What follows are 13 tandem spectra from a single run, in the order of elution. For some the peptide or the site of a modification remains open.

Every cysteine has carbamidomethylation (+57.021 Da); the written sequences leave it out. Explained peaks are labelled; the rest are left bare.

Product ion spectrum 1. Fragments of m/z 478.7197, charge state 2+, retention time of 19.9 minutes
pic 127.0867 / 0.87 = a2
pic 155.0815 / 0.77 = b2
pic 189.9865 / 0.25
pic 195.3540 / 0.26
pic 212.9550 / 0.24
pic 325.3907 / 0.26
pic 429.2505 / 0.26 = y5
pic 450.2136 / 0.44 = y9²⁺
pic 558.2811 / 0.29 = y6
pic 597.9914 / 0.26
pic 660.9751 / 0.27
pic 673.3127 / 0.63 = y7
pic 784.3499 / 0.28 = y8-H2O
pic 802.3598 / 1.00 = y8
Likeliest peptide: GPEDEAGGPK
Posterior probability: 0.95
Other contenders: none close
Measured neutral mass: 955.425 Da | Residues the ladder does not order: A6-K10

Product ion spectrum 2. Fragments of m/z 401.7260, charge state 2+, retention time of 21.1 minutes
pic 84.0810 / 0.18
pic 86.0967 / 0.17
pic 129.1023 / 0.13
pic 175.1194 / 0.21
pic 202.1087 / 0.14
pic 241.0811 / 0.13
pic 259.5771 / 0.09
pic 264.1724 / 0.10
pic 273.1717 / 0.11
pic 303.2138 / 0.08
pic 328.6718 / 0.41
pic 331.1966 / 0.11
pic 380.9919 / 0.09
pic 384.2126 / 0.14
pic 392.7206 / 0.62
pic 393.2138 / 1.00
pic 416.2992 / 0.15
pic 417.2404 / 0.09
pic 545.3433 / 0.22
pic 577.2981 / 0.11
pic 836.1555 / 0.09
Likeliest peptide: unassigned
Measured neutral mass: 801.437 Da

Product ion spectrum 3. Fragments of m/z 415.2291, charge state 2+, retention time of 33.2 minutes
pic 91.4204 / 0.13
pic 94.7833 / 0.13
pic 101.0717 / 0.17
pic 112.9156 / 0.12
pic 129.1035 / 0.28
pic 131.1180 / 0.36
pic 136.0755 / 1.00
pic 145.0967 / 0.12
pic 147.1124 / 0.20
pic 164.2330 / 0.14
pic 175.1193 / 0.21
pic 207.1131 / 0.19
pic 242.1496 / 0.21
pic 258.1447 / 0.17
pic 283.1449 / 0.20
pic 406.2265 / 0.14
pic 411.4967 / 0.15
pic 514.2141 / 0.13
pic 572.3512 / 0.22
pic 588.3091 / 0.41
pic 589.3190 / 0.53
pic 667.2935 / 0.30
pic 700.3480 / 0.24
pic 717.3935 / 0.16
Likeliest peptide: unknown
Measured neutral mass: 828.444 Da

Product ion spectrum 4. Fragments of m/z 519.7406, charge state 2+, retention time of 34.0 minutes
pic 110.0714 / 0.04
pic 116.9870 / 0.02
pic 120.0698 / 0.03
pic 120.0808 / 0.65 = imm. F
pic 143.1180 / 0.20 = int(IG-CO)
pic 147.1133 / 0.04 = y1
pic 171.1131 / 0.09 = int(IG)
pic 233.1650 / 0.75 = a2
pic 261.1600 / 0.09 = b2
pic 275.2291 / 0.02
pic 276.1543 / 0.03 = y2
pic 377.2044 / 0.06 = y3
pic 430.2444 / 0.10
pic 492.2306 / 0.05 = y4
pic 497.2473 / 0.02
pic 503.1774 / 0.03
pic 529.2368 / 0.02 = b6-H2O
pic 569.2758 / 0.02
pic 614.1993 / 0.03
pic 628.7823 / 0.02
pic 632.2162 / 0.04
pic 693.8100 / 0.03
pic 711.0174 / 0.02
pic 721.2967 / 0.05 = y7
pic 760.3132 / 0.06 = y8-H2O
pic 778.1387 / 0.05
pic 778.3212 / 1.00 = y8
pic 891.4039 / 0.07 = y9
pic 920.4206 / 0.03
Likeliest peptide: FIGGGDDTEK
Posterior probability: 0.99
Other contenders: none close
Measured neutral mass: 1037.467 Da | Residues the ladder does not order: G4-D6

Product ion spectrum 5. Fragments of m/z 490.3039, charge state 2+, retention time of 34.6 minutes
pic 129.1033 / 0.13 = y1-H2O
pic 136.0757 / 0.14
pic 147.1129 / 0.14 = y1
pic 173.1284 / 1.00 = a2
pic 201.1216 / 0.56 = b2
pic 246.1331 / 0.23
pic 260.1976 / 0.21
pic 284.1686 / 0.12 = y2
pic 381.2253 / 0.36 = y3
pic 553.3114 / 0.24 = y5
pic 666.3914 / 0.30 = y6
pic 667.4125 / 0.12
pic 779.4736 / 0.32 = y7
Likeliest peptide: TVIIATPHK
Posterior probability: 0.85
Other contenders: another sequence or form - 0.15
Measured neutral mass: 978.593 Da | Residues the ladder does not order: T1-V2, A5-T6

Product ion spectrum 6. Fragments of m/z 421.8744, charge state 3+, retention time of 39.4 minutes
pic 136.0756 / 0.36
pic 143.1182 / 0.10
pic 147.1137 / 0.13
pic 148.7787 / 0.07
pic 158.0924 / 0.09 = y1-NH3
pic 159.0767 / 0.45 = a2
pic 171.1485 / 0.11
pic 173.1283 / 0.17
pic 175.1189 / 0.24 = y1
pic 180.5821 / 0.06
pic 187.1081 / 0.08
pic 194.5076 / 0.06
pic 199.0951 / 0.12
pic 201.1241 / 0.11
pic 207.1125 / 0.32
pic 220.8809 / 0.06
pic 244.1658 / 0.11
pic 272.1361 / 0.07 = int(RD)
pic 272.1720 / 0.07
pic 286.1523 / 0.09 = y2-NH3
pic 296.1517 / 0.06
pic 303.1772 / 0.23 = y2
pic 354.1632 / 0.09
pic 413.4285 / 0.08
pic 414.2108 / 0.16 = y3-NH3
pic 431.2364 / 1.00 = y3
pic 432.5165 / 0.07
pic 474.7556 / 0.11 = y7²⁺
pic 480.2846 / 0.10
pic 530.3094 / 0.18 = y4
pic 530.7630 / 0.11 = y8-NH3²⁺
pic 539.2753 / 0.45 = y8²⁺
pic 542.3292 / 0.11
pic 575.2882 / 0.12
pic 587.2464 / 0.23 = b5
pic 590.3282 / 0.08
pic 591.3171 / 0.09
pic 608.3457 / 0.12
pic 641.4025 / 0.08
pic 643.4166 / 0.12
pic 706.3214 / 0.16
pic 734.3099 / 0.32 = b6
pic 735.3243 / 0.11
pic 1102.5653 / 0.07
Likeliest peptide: DAERDFVQQR
Posterior probability: 0.99
Other contenders: none close
Measured neutral mass: 1262.601 Da | Residues the ladder does not order: D1-A2, R4-D5

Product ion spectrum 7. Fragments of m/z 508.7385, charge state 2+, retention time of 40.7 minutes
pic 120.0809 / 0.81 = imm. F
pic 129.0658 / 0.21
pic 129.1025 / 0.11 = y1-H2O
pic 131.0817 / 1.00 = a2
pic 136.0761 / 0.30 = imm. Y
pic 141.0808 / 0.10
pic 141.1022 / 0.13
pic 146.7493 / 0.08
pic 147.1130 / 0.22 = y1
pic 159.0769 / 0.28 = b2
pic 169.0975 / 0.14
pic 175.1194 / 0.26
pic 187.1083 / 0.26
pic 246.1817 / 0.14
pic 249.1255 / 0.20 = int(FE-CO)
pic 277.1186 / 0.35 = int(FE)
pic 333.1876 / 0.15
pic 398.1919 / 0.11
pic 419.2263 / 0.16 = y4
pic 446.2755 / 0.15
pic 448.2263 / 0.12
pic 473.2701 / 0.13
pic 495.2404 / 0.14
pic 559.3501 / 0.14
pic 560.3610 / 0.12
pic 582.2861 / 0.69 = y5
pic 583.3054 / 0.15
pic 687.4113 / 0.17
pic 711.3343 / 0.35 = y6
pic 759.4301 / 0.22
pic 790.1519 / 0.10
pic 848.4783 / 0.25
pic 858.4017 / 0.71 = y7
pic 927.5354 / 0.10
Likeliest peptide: SAFEYSGQK
Posterior probability: 0.90
Other contenders: none close
Measured neutral mass: 1015.462 Da | Residues the ladder does not order: S1-A2, S6-Q8

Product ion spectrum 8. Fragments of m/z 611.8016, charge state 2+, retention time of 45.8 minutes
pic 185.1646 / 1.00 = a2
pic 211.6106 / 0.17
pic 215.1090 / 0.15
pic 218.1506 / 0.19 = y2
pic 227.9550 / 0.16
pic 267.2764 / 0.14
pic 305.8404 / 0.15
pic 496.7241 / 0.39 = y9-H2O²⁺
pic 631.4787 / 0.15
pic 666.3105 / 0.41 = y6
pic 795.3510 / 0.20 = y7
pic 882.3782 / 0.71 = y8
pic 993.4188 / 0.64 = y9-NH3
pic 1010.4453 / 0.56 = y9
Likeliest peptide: LVQSEGFDEAK
Posterior probability: 0.99
Other contenders: none close
Measured neutral mass: 1221.589 Da | Residues the ladder does not order: L1-V2, G6-E9, A10-K11

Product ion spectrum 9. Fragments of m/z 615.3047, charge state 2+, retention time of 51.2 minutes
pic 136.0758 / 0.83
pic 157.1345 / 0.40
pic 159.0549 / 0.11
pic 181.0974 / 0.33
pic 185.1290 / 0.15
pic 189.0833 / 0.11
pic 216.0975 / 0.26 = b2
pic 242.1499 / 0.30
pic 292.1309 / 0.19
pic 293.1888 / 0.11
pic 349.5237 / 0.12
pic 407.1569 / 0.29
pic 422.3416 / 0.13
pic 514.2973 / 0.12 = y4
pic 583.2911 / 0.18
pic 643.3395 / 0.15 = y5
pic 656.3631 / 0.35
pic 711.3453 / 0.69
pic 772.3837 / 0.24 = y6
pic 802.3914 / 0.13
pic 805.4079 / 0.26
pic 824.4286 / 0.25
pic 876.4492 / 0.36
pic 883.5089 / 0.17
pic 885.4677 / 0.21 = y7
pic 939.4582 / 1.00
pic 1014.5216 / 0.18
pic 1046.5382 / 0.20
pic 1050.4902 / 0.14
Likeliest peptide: SQEIEEPLER
Posterior probability: 0.90
Other contenders: none close
Measured neutral mass: 1228.595 Da | Residues the ladder does not order: S1-Q2, P7-R10

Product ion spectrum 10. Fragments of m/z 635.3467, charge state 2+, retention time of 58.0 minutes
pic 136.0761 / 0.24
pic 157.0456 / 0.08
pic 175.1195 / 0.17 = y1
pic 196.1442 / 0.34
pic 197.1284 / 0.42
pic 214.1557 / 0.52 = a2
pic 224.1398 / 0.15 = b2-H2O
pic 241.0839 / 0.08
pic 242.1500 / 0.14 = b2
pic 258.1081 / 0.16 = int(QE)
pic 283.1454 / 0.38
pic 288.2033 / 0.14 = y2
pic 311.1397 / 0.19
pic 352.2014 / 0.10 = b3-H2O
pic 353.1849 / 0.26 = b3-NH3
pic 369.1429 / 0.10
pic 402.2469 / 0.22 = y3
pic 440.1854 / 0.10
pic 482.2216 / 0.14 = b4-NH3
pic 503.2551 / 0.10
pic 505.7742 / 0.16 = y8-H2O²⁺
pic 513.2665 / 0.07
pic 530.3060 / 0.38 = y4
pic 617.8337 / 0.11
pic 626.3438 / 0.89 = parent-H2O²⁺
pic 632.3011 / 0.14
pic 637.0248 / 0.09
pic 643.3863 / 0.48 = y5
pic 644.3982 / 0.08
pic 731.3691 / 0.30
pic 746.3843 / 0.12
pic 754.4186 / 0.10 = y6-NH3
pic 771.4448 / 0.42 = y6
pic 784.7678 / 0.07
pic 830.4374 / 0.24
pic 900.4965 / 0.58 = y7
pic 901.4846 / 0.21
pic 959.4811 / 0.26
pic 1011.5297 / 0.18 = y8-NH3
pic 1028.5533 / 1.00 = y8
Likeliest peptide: QIQEQLQNLR
Posterior probability: 0.99
Other contenders: none close
Measured neutral mass: 1268.679 Da | Residues the ladder does not order: Q1-I2

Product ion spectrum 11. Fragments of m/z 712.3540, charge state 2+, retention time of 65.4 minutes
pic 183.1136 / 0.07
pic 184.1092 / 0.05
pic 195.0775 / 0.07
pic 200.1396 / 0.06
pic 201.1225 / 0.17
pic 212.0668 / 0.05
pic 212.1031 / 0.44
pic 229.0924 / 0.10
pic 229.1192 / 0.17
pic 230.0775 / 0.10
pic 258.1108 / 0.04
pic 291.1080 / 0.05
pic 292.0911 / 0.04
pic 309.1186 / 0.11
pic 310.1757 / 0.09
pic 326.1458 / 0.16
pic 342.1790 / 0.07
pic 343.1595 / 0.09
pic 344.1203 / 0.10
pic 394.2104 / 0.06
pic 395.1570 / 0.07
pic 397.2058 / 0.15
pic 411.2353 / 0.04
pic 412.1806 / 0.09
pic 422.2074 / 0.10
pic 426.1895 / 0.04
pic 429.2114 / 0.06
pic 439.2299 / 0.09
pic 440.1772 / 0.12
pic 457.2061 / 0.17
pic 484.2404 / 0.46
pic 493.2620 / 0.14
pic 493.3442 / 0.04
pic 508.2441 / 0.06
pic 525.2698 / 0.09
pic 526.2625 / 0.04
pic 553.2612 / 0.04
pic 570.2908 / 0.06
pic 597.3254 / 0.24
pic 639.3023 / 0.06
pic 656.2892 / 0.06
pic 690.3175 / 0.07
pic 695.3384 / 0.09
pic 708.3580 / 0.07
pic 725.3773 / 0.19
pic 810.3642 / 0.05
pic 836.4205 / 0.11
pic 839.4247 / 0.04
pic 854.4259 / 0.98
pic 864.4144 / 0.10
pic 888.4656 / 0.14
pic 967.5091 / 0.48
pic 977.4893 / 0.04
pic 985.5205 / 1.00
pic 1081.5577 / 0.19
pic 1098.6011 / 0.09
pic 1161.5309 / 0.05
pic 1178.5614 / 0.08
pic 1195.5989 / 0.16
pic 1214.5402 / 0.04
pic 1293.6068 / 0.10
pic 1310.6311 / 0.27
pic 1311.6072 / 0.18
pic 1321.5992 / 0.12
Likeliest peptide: none found
Measured neutral mass: 1422.693 Da
Part of the spectrum fits: NPNLPPETVDSLK (2+), giving b2 212.1031, b3 326.1458, b4 439.2299, y8 888.4656, y9 985.5205, y10 1098.6011

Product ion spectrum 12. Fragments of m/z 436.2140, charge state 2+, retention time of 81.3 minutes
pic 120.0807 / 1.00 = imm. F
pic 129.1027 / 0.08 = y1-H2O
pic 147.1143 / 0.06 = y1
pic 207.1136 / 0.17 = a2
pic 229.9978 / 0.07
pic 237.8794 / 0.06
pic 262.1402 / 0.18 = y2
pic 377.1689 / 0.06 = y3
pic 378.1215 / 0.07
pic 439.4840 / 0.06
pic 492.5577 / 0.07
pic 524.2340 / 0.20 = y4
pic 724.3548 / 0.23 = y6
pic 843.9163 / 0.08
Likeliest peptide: FSLFDDK
Posterior probability: 0.90
Other contenders: none close
Measured neutral mass: 870.413 Da | Residues the ladder does not order: S2-L3

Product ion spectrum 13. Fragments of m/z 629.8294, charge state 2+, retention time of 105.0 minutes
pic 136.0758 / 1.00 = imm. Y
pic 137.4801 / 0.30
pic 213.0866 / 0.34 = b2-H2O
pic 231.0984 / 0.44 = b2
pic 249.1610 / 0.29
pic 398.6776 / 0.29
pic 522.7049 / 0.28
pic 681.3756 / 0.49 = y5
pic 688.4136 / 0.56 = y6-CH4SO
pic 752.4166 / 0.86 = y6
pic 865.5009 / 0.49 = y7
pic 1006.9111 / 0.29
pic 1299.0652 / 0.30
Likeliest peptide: ETYLAFLM(+15.99)VR
Posterior probability: 0.90
Other contenders: none close
Measured neutral mass: 1257.644 Da | Residues the ladder does not order: E1-T2, F6-R10

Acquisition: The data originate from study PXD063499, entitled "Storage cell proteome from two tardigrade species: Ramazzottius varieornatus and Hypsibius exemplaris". The study covers Ramazzottius varieornatus and Hypsibius exemplaris. Sample conditions: material: storage cells; treatment: starved 48 h. Proteolysis was carried out with trypsin. Spectra were recorded on Orbitrap Exploris 480 using HCD fragmentation.